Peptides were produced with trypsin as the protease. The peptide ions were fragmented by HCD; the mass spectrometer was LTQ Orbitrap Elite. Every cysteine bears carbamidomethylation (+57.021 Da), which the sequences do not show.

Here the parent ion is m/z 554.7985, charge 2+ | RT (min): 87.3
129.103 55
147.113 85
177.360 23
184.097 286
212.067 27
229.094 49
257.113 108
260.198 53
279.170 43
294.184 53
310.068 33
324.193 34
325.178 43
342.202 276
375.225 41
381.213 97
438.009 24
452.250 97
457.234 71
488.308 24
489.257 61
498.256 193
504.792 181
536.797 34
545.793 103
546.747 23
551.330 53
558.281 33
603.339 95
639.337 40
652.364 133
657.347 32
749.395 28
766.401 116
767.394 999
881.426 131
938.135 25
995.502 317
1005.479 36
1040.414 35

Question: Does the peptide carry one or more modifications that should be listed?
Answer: Yes. The peptide carries the following: succinylation on K2.

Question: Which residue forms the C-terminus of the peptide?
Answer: Residue: lysine (K).

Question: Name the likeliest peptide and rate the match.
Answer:
1) LK[Succinyl]DTVASFK (0.99)

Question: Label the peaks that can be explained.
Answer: {"y1": 147.113, "y2": 294.184, "y3": 381.213, "y4": 452.250, "y6": 652.364, "y7": 767.394, "y8": 995.502, "y8++": 498.256, "b2": 342.202, "b3": 457.234, "b4": 558.281, "b5": 657.347, "y1-H2O": 129.103, "y8-H2O++": 489.257, "b2-H2O": 324.193, "b2-NH3": 325.178, "b5-H2O": 639.337, "p-H2O++": 545.793}
Likely co-fragmented peptide: NNDYDLDLK/2 at m/z 555.26, with b2 229.094, y2 260.198, y3 375.225, y4 488.308, y5 603.339, y6 766.401, y7 881.426